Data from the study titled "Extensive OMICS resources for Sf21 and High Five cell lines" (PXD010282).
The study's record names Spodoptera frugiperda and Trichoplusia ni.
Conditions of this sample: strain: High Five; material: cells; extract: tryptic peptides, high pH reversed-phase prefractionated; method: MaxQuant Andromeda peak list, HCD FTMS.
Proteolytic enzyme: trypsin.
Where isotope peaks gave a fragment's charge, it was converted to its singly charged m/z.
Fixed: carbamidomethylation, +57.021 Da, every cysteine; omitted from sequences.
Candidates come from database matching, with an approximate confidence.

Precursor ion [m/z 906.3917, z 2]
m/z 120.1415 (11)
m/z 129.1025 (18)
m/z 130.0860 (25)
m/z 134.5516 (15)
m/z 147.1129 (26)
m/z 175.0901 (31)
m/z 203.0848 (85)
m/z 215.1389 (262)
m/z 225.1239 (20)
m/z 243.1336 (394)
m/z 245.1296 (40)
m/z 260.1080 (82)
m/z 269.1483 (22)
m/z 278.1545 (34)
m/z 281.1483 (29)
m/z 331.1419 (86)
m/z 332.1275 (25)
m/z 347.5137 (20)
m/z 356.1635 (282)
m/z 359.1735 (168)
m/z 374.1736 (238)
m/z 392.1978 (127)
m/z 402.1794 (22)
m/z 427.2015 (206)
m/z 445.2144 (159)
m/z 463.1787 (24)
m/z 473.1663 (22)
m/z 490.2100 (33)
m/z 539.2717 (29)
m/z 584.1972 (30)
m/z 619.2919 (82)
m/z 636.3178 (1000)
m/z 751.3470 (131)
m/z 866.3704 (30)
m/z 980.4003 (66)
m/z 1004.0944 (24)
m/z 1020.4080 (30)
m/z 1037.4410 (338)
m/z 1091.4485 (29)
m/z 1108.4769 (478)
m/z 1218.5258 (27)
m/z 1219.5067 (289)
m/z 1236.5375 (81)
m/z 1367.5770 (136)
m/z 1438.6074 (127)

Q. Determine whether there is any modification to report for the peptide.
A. None to report.

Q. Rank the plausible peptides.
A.
1. ELMAMQAGNDDPFNMK | 99%

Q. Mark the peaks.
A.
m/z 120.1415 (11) [n/a]
m/z 129.1025 (18) [y_1-H2O]
m/z 130.0860 (25) [y_1-NH3]
m/z 134.5516 (15) [n/a]
m/z 147.1129 (26) [y_1]
m/z 175.0901 (31) [internal MA-CO]
m/z 203.0848 (85) [internal MA]
m/z 215.1389 (262) [a_2]
m/z 225.1239 (20) [b_2-H2O]
m/z 243.1336 (394) [b_2]
m/z 245.1296 (40) [internal PF]
m/z 260.1080 (82) [internal MQ]
m/z 269.1483 (22) [n/a]
m/z 278.1545 (34) [y_2]
m/z 281.1483 (29) [n/a]
m/z 331.1419 (86) [internal AMQ]
m/z 332.1275 (25) [n/a]
m/z 347.5137 (20) [n/a]
m/z 356.1635 (282) [b_3-H2O]
m/z 359.1735 (168) [internal PFN]
m/z 374.1736 (238) [b_3]
m/z 392.1978 (127) [y_3]
m/z 402.1794 (22) [internal AMQA]
m/z 427.2015 (206) [b_4-H2O]
m/z 445.2144 (159) [b_4]
m/z 463.1787 (24) [n/a]
m/z 473.1663 (22) [n/a]
m/z 490.2100 (33) [internal PFNM]
m/z 539.2717 (29) [y_4]
m/z 584.1972 (30) [n/a]
m/z 619.2919 (82) [y_5-NH3]
m/z 636.3178 (1000) [y_5]
m/z 751.3470 (131) [y_6]
m/z 866.3704 (30) [y_7]
m/z 980.4003 (66) [y_8]
m/z 1004.0944 (24) [n/a]
m/z 1020.4080 (30) [y_9-NH3]
m/z 1037.4410 (338) [y_9]
m/z 1091.4485 (29) [y_10-NH3]
m/z 1108.4769 (478) [y_10]
m/z 1218.5258 (27) [y_11-H2O]
m/z 1219.5067 (289) [y_11-NH3]
m/z 1236.5375 (81) [y_11]
m/z 1367.5770 (136) [y_12]
m/z 1438.6074 (127) [y_13]